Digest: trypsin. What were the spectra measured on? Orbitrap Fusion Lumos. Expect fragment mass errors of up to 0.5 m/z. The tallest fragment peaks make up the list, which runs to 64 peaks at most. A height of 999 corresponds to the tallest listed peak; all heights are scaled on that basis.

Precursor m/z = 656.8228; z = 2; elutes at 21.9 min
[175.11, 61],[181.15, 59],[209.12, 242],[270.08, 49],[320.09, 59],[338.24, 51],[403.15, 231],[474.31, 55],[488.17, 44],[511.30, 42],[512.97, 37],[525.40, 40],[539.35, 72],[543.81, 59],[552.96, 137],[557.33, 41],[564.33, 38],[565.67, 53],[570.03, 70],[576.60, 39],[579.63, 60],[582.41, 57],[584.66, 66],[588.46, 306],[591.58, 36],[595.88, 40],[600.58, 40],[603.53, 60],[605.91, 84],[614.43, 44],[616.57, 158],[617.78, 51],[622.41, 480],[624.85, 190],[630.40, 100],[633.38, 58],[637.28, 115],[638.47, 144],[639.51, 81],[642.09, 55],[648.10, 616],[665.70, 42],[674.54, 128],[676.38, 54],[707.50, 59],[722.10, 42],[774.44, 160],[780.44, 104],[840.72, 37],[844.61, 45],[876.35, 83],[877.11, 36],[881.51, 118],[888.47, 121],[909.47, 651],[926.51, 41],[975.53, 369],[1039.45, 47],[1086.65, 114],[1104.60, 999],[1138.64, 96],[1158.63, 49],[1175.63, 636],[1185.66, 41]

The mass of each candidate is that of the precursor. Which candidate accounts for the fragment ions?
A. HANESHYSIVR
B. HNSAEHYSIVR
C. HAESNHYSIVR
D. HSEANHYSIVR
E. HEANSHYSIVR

The answer is HAESNHYSIVR, option C. Compare the matched b and y ions: 17 for A, 15 for B, 20 for C, 15 for D and 16 for E.

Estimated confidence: confident, 99%
Ion assignments:
1104.60	y9
909.47	b8-NH3
1175.63	y10
648.10	prec-H2O^2
975.53	y8
588.46	y10^2
209.12	b2
774.44	y6
552.96	y9^2
888.47	y7
637.28	y5
1086.65	y9-H2O
1138.64	b10
539.35	b5
175.11	y1
320.09	b3-H2O
181.15	a2
474.31	y4
676.38	b6
338.24	b3
1158.63	y10-NH3
1039.45	b9
926.51	b8